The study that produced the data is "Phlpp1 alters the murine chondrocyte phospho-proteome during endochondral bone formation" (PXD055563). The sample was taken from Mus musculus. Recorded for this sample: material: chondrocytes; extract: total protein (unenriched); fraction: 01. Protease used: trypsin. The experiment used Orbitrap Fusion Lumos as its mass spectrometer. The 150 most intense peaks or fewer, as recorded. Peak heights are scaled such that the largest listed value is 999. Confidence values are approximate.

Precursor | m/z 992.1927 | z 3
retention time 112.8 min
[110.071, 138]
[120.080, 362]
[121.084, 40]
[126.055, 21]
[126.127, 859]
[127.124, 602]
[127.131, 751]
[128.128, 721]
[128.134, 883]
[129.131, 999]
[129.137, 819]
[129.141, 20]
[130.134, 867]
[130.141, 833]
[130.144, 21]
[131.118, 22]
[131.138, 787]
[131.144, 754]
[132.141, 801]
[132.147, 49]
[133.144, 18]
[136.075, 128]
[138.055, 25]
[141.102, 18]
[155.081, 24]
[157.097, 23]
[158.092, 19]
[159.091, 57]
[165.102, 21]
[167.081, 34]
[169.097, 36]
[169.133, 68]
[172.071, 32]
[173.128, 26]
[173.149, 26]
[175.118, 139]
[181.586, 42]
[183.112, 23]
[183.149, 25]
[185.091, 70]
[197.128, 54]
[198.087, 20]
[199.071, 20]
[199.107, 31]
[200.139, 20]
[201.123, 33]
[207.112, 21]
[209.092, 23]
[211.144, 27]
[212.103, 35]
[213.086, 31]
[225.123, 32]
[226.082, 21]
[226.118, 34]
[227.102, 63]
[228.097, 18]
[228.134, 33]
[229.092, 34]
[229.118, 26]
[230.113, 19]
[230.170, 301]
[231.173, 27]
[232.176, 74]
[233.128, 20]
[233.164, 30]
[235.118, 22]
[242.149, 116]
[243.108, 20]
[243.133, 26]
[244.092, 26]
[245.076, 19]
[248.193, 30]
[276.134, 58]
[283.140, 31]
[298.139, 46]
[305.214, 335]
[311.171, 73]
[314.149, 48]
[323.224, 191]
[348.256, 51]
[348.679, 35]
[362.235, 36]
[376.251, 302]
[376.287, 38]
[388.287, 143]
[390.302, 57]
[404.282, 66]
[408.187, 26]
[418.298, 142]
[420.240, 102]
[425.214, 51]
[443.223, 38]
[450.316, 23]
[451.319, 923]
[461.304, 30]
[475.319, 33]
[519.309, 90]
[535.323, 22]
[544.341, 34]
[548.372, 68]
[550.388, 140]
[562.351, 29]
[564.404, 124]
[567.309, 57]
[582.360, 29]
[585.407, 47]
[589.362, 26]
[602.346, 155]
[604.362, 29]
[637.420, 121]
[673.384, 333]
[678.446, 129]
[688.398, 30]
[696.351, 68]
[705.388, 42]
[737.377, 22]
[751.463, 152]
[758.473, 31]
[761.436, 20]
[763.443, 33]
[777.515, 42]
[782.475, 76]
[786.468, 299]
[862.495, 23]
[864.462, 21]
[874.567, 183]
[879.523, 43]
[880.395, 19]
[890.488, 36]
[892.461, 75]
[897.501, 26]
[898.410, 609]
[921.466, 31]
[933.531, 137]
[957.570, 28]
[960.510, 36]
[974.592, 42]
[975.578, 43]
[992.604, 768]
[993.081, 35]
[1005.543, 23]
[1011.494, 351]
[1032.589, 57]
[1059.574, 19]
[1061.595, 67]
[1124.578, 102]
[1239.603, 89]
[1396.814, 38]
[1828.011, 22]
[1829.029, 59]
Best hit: [+304.2071]-DFESDIIDSSALNGGFQPVNIK[+304.2071] (confidence 0.99)
Calculated monoisotopic mass: 2973.5581 Da; Explained intensity: 65%; Species: Mus musculus; Precursor neutral mass: 2973.556 Da
Peak assignments:
- y1, 451.319
- y2, 564.404
- y3, 678.446
- y4, 777.515
- y5, 874.567
- b1, 420.240
- b2, 567.309
- b3, 696.351
- b5, 898.410
- b6, 1011.494
- b7, 1124.578
- b8, 1239.603
- b5-H2O, 880.395
- NGG internal, 229.092
- PVN internal, 311.171
- imm(F), 120.080
- cleaved tag, 305.214
- tag reporter, 126.127
- tag reporter, 127.124
- tag reporter, 127.131
- tag reporter, 128.128
- tag reporter, 128.134
- tag reporter, 129.131
- tag reporter, 129.137
- tag reporter, 129.141
- tag reporter, 130.134
- tag reporter, 130.141
- tag reporter, 130.144
- tag reporter, 131.138
- tag reporter, 131.144
- tag reporter, 132.141
- tag reporter, 132.147
- tag reporter, 133.144
- imm(F) isotope, 121.084